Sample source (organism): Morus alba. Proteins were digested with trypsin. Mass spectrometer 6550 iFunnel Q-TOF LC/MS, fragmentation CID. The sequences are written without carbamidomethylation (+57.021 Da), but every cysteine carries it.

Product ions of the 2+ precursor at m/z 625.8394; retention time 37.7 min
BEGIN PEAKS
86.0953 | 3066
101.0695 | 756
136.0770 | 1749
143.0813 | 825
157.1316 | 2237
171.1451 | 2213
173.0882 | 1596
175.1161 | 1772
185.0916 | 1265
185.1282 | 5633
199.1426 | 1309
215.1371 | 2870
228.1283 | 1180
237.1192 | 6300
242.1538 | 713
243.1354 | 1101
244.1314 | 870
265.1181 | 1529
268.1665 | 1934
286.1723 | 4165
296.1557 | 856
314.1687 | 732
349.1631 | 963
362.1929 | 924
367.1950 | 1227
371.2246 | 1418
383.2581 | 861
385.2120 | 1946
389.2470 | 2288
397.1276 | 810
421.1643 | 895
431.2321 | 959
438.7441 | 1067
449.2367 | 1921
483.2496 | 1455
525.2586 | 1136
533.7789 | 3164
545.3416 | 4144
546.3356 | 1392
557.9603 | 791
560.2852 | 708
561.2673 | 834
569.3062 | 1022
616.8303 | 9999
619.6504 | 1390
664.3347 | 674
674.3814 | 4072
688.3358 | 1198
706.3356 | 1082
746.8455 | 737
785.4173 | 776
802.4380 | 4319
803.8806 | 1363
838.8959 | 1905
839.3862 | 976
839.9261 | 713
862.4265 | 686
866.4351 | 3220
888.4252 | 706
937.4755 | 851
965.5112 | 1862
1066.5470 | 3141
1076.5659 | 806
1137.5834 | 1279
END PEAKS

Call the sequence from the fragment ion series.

The neutral mass calculated from the precursor m/z 625.8394 and charge 2+ is 1249.664 Da.

The y series is read from the C-terminus and starts from water plus a proton (19.018):
y1 175.1161: +156.0983 = R
y3 389.2470: +214.1309 = a mass that would fit L/I + T
y? 545.3416: +156.0946 = a mass that would fit R, or G + V
y? 674.3814: +129.0398 = E
y? 802.4380: +128.0566 = Q
y? 965.5112: +163.0732 = Y
y? 1066.5470: +101.0358 = T
y? 1137.5834: +71.0364 = A
Step from the last y ion to MH+: 113.09 = L/I

b ions in order from the N-terminus, measured from a proton (1.007):
b2 185.1282: +184.1209 = a mass that would fit A + L/I
b3 286.1723: +101.0441 = T
b4 449.2367: +163.0644 = Y
b6 706.3356: +257.0989 = a mass that would fit A + W, or C(+57.02) + P, or E + Q
b? 862.4265: +156.0909 = a mass that would fit R, or G + V
b? 1076.5659: +214.1394 = a mass that would fit L/I + T
The whole peptide (MH+ - H2O) lies 156.10 above the last b ion, matching R

These steps get as far as LATYQE[156.0909 Da][214.1394 Da]R, leaving the gaps open. Leu and Ile weigh the same, so both are written L.

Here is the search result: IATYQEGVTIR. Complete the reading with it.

The gap of 156.0909 is GV, calculated 156.090.
The gap of 214.1394 is TI, calculated 214.132.
The whole peptide comes to 1249.667 Da, against 1249.664 measured.

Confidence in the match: firm
Matched peaks: precursor-H2O^2 at 616.8303; b2 at 185.1282; y7 at 802.4380; b3 at 286.1723; y5 at 545.3416; y6 at 674.3814; y9^2 at 533.7789; y9 at 1066.5470; immonium L/I at 86.0953; internal-TI at 215.1371; y3 at 389.2470; a2 at 157.1316; b3-H2O at 268.1665; b4 at 449.2367; y8 at 965.5112; y1 at 175.1161; immonium Y at 136.0770; internal-TY at 265.1181; y8^2 at 483.2496; internal-GVTI at 371.2246; y10 at 1137.5834; b6-H2O at 688.3358; y9-NH3^2 at 525.2586; b6 at 706.3356; y10^2 at 569.3062; b4-H2O at 431.2321; b10 at 1076.5659; y7-NH3 at 785.4173; immonium Q at 101.0695; y10-H2O^2 at 560.2852; b8 at 862.4265